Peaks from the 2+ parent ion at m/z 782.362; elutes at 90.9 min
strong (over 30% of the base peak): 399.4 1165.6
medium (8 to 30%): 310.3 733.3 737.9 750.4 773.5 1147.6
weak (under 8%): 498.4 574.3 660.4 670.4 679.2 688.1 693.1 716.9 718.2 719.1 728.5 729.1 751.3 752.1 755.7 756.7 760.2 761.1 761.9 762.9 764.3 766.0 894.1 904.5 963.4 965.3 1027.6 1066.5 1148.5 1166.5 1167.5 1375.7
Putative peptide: NQC[+57.0215]GEASM[+15.9949]ATVPIVA 90%
Chemical formula: C63H106N18O24S2
Calculated mass: 1562.7069 Da
Intensity explained: 64%
Bond coverage: 6 of 14
From protein: Cysteine proteinase 3 (PAPYR_4422, A0ABQ8UKC4)
Location: 312-326
Neutral mass: 1562.709 Da
What each peak is:
m/z 399.4: y4
m/z 498.4: y5
m/z 660.4: b6
m/z 670.4: y7
m/z 773.5: precursor-H2O++
m/z 904.5: y9
m/z 965.3: b9
m/z 1066.5: b10
m/z 1147.6: b11-H2O
m/z 1165.6: b11
m/z 1166.5: b11 iso1
m/z 1375.7: b13

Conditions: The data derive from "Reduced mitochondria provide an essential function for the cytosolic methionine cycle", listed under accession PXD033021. In terms of species, the sample is from Paratrimastix pyriformis. Recorded for this sample: material: cells; tmt channels: differential centrifugation subcellular fractions (LOPIT). Proteolytic enzyme: trypsin. These are CID spectra acquired on Orbitrap Fusion. Fragment tolerance: 0.5 m/z.